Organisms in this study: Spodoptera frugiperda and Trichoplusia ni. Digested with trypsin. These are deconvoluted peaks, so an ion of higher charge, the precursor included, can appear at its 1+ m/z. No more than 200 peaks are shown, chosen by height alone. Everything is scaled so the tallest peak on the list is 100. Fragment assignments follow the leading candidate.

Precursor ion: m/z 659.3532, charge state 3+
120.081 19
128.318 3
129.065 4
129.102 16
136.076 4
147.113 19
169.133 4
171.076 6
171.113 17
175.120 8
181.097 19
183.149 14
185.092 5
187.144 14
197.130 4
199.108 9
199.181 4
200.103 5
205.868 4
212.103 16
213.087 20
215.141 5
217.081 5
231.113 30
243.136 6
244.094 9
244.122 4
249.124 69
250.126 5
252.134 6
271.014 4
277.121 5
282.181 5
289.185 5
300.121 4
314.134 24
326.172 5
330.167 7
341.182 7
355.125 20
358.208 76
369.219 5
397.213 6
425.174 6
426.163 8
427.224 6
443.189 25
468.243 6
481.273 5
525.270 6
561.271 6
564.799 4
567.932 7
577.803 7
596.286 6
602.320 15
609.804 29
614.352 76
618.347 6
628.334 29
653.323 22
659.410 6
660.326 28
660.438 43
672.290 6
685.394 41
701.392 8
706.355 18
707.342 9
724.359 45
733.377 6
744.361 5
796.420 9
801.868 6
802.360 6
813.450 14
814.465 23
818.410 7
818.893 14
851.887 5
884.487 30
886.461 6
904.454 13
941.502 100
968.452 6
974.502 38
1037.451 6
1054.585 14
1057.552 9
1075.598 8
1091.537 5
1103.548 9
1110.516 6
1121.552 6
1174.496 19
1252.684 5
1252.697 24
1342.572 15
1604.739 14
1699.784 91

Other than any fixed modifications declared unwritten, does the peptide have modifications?
Modifications to report: none.

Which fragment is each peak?
147.113 -> y1; 289.185 -> y3; 614.352 -> y6; 685.394 -> y7; 813.450 -> y8; 884.487 -> y9; 941.502 -> y10; 1054.585 -> y11; 1252.684 -> y13; 244.094 -> b2; 443.189 -> b5; 653.323 -> b7; 724.359 -> b8; 129.102 -> y1-H2O; 796.420 -> y8-NH3; 618.347 -> y13-NH3++; 355.125 -> b4-NH3; 425.174 -> b5-H2O; 426.163 -> b5-NH3; 706.355 -> b8-H2O; 707.342 -> b8-NH3; 904.454 -> b10-H2O; 200.103 -> internal AGA; 282.181 -> internal API; 326.172 -> internal PVE; 468.243 -> internal PVEAA

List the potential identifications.
QDAGAPIAPTIGAQAPVEAAK 99%

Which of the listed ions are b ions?
b2, b5, b7 and b8.